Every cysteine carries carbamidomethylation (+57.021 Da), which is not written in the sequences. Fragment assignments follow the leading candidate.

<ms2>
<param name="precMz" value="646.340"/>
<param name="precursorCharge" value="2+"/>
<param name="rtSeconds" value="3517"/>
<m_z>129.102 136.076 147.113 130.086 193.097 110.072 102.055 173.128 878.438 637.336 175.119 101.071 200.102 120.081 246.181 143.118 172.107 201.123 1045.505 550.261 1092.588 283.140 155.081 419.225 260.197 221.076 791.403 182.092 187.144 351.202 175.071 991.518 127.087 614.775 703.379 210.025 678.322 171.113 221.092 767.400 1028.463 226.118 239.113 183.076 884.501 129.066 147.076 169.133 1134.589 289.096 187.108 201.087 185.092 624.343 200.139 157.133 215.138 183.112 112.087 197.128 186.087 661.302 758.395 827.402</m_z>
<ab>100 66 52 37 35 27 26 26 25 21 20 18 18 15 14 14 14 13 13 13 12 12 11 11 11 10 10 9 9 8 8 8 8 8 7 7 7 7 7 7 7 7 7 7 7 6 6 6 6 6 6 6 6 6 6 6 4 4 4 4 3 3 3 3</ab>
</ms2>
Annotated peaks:
y1	147.113
y4	419.225
y5	550.261
y6	678.322
y7	791.403
y8	878.438
y9	991.518
y10	1092.588
b2	200.102
y1-H2O	129.102
y1-NH3	130.086
y6-NH3	661.302
b2-H2O	182.092
b2-NH3	183.076
b3-H2O	283.140
a1	101.071
a2	172.107
p-H2O(2+)	637.336
Rank 1: QATISLQMGTNK, probability 0.99
PTMs: none; Formula: C53H94N16O19S; Monoisotopic mass: 1290.6602 Da; Matched intensity: 43%; Bond coverage: 8 of 11; Protein match: Calponin-1 (CNN1, P51911); Location: 201-212; Observed mass: 1290.665 Da; Order not fixed by the main ion series: Q1-A2, G9-N11

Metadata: Derived from Homo sapiens. The sample: material: saphenous vein tissue; clinical group: varicose vein; extract: 0.5 M NaCl extract. Ions fragmented via HCD.